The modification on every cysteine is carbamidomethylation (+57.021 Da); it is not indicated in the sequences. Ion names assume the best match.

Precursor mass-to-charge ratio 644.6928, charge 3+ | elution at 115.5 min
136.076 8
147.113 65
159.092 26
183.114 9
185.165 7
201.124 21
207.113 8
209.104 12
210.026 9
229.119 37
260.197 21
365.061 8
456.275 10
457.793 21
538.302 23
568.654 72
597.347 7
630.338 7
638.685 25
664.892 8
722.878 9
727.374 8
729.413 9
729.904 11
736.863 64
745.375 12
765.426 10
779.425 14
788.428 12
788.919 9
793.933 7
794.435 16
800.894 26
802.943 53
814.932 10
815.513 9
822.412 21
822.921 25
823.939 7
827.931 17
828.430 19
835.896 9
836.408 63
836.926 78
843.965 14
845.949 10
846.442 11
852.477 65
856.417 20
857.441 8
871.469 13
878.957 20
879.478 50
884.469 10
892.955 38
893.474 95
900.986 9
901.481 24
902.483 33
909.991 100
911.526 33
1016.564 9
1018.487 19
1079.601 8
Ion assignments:
m/z 147.11: y1
m/z 260.20: y2
m/z 815.51: y8
m/z 457.79: y9^2+
m/z 664.89: y12^2+
m/z 729.41: y13^2+
m/z 802.94: y14^2+
m/z 852.48: y15^2+
m/z 568.65: y15^3+
m/z 909.99: y16^2+
m/z 229.12: b2
m/z 1018.49: b8
m/z 893.47: b16^2+
m/z 793.93: y14-H2O^2+
m/z 794.44: y14-NH3^2+
m/z 843.97: y15-NH3^2+
m/z 900.99: y16-H2O^2+
m/z 901.48: y16-NH3^2+
m/z 827.93: b15-H2O^2+
m/z 828.43: b15-NH3^2+
m/z 884.47: b16-H2O^2+
m/z 201.12: a2
m/z 638.69: precursor-H2O^3+
Candidate sequences:
* IDVFEREEVGGRLATLK (prob. 99%)
Precursor error: +4.6 ppm; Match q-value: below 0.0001; From protein: Prenylcysteine oxidase 1 (Pcyox1, Q9CQF9); Position in protein: 63-79; Taxon: Mus musculus; Neutral mass: 1931.057 Da; Order not shown by the fragments: R6-E8, G10-T15

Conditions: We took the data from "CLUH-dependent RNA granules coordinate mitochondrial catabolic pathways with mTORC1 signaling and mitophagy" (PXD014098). Biological source: Mus musculus. Proteins extracted in 4% SDS, acetone precipitated, reduced/alkylated, LysC/trypsin digested, SDB-RPS StageTip desalted; Easy nLC 1000 with 50 cm C18 column, 240 min gradient, Q Exactive Plus DDA top10 HCD; MaxQuant LFQ. Proteolysis was carried out with trypsin. MS2 fragmentation method: HCD.